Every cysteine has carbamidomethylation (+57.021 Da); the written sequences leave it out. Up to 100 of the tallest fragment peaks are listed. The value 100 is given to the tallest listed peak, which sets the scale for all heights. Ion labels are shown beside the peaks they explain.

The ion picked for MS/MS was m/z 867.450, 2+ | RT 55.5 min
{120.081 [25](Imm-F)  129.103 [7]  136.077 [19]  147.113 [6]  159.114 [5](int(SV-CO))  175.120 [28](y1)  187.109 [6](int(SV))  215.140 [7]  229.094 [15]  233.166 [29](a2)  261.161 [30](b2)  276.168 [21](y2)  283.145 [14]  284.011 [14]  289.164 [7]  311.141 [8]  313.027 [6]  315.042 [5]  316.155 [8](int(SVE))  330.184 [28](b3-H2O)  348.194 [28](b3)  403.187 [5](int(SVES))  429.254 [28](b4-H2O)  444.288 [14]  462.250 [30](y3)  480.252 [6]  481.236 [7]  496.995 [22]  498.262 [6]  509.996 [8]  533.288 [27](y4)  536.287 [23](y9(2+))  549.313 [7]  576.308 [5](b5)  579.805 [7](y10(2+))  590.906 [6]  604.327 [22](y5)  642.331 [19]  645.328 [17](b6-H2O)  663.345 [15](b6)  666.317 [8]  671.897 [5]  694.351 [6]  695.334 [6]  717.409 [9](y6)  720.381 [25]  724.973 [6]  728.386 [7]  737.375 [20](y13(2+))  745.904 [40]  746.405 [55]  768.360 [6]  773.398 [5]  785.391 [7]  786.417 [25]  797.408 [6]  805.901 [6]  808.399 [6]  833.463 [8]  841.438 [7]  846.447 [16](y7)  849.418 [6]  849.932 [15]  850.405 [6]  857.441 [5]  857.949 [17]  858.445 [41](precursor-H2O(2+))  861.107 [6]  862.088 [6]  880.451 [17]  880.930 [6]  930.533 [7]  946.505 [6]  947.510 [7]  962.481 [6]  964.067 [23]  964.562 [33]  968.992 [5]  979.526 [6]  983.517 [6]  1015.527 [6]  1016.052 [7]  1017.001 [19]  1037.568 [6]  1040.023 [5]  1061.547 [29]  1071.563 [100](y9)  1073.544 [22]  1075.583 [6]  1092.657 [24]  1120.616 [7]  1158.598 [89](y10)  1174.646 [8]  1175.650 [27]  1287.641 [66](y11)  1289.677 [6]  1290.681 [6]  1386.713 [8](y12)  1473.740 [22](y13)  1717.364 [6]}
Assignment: LFSVESPQELAAWTR
How sure: 0.99
Could also be: none
Chemical formula: C79H120N20O24
Theoretical neutral mass: 1732.8784 Da
Share of listed intensity explained: 49%
Backbone bonds with an ion: 12 of 14
Protein: Alpha-1-syntrophin (SNTA1, Q13424)
Taxon: Homo sapiens
Precursor neutral mass: 1732.885 Da

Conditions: The sample is from Homo sapiens. Frag. method: HCD.